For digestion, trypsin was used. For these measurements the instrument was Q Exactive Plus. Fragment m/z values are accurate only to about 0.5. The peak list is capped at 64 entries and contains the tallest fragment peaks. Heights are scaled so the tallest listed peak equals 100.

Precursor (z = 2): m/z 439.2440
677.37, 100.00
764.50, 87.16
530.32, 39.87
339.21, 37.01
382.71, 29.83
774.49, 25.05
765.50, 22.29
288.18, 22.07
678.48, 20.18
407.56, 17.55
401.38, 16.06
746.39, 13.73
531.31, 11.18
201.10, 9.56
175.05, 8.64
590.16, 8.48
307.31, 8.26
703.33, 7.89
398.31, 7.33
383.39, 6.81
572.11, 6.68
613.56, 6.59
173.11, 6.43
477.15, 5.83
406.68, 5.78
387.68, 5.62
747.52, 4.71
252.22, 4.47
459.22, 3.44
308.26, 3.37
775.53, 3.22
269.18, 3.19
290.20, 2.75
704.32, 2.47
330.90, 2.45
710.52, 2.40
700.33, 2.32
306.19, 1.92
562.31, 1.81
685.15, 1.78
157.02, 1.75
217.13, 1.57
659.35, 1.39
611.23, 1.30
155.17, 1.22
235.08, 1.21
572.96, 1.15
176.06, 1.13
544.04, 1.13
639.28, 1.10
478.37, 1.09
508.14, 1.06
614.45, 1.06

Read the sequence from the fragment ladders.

The precursor's neutral mass is 876.473 Da, given m/z 439.2440 and charge 2+.

Stepping through the y ions from the C-terminus, beginning from water plus a proton (19.018):
y1 175.05: +156.03 = R
y2 288.18: +113.13 = L/I
y3 401.38: +113.20 = L/I
y4 530.32: +128.94 = E
y5 677.37: +147.05 = a mass that would fit F, or M(+15.99)
y6 764.50: +87.13 = S
Taking the last y ion from MH+ leaves 112.98 = L/I

Reading the b ions from the N-terminus, with a proton (1.007) as the start:
b2 201.10: +200.09 = a gap, perhaps A + E, or C + P, or L/I + S, or T + V
b4 477.15: +276.05 = a gap, perhaps E + F, or E + M(+15.99), or L/I + Y
b5 590.16: +113.01 = L/I
b6 703.33: +113.17 = L/I
Beyond the last b ion, up to the whole peptide (MH+, less water): 156.14 = R

Sequence with mass gaps: LS{147.05}ELLR. I and L are not distinguished.

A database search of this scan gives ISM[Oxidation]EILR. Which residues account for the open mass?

147.05: M[Oxidation], 147.035 by calculation
The peptide's calculated mass is 876.474 Da.

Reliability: 98%
Peak identities:
677.37  y5
764.50  y6
530.32  y4
339.21  y5^2+
382.71  y6^2+
765.50  y6 iso1
288.18  y2
678.48  y5 iso1
401.38  y3
746.39  y6-18
531.31  y4 iso1
201.10  b2
175.05  y1
590.16  b5
703.33  b6
173.11  a2
477.15  b4
747.52  y6-18 iso1
459.22  b4-18
704.32  b6 iso1